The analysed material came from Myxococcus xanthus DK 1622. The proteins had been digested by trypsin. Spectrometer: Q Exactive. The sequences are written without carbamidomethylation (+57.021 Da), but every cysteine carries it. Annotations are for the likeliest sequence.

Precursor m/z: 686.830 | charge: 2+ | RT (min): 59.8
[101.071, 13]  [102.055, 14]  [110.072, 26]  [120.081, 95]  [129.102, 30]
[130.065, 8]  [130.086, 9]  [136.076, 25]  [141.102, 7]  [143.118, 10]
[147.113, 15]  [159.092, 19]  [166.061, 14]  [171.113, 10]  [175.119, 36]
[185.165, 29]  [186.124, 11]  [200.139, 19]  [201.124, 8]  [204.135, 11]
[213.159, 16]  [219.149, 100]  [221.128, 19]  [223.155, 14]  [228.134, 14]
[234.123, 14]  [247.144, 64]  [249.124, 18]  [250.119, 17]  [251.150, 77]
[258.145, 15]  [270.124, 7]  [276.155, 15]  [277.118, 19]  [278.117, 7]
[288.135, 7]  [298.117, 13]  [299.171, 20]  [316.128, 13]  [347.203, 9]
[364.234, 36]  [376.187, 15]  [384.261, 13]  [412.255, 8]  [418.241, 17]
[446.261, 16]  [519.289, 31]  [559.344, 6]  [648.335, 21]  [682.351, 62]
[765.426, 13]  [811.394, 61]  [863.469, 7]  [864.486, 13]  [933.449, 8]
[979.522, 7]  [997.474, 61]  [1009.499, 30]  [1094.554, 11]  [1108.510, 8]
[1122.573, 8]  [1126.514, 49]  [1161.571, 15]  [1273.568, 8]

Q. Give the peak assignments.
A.
y1 175.119
y3 347.203
y4 418.241
y5 519.289
y6 682.351
y7 811.394
y8 997.474
y9 1126.514
b2 247.144
b3 376.187
y9-H2O 1108.510
a2 219.149
int. FE-CO 249.124
int. FE 277.118
int. EW-CO 288.135
int. EW-H2O 298.117
int. EW 316.128
imm. E 102.055
imm. F 120.081
imm. Y 136.076
imm. W 159.092

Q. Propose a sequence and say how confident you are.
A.
1. VFEWEYTAATR 99%

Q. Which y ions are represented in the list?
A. y1, y3, y4, y5, y6, y7, y8 and y9.

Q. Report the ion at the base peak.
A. The ion a2 accounts for m/z 219.149: the first 2 residues (VF), charge 1+, minus CO.

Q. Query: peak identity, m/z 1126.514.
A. The ion y9 accounts for m/z 1126.514: the last 9 residues (EWEYTAATR), charge 1+.

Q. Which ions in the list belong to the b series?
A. b2 and b3.